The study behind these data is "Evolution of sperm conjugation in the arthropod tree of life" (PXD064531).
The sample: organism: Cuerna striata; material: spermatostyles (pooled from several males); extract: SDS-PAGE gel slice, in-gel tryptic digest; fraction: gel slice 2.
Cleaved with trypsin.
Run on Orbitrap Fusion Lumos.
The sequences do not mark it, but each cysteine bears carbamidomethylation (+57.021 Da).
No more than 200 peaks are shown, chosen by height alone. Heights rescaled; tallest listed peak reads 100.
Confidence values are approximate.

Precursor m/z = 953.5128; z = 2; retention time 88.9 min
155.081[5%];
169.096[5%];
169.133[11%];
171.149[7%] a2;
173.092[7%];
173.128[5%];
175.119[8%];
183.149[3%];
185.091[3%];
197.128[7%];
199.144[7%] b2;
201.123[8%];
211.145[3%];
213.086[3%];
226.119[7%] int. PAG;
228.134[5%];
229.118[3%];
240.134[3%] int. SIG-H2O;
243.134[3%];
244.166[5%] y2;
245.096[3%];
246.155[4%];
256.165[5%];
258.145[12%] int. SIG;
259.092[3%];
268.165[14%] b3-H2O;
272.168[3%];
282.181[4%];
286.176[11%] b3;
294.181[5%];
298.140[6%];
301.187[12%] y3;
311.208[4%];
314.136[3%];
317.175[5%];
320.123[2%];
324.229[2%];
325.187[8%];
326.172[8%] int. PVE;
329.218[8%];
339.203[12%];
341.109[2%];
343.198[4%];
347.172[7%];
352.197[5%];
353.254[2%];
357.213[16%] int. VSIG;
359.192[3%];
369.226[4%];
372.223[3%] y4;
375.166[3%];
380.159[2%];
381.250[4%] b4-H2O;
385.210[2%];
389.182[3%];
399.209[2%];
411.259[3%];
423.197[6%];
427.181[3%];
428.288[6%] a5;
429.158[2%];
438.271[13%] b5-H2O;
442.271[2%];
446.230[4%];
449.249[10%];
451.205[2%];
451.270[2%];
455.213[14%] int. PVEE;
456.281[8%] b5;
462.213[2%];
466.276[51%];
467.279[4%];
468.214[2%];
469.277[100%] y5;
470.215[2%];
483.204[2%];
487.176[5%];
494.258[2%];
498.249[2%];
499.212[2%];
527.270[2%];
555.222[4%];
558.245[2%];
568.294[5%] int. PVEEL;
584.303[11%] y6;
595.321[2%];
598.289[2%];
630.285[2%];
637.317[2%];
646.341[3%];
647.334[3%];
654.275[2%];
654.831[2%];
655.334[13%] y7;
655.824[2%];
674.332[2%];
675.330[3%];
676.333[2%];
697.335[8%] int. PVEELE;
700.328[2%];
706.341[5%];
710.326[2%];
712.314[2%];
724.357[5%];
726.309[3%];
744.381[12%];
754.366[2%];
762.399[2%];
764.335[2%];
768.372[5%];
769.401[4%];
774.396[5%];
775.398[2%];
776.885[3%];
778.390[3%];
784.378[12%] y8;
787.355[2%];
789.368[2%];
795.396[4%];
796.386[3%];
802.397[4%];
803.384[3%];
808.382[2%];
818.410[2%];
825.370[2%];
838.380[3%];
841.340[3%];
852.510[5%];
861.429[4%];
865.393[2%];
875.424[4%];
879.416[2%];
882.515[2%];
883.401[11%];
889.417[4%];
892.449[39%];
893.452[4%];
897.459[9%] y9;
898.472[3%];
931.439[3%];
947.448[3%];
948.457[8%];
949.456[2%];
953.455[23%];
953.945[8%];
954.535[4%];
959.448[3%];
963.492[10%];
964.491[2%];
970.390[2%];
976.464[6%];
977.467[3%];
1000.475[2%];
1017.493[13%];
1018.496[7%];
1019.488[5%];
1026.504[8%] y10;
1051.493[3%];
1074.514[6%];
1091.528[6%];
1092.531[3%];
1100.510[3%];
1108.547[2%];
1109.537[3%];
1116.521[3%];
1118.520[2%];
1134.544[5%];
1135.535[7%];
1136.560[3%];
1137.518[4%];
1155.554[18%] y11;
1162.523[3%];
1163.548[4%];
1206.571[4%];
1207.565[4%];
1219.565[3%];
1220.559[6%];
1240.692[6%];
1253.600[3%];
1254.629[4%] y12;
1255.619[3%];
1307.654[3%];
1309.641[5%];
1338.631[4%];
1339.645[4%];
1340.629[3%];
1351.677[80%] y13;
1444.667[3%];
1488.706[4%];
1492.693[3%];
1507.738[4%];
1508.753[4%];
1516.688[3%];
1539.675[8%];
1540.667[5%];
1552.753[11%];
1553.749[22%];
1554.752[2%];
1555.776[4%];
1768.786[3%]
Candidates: {"VVSIGVPVEELEADPAGPK": "confident"}
Formula: C85H140N20O29
Theoretical neutral mass: 1905.0095 Da
Error: +0.8 ppm
Explained intensity: 35%
Residues whose order the peaks leave open: I4-G5, P18-K19
Further peaks fit a co-eluting peptide: RNQQFQSSWGFGDLDQAPAEEPPPR (3+), giving 175.119 [y1]; 369.226 [y3]; 399.209 [b3]; 466.276 [y4]; 527.270 [b4]; 595.321 [y5]; 674.332 [b5]; 724.357 [y6]; 795.396 [y7]; 802.397 [b6]; 892.449 [y8]; 963.492 [y9]; 976.464 [b8]; 1206.571 [y11]; 1219.565 [b10]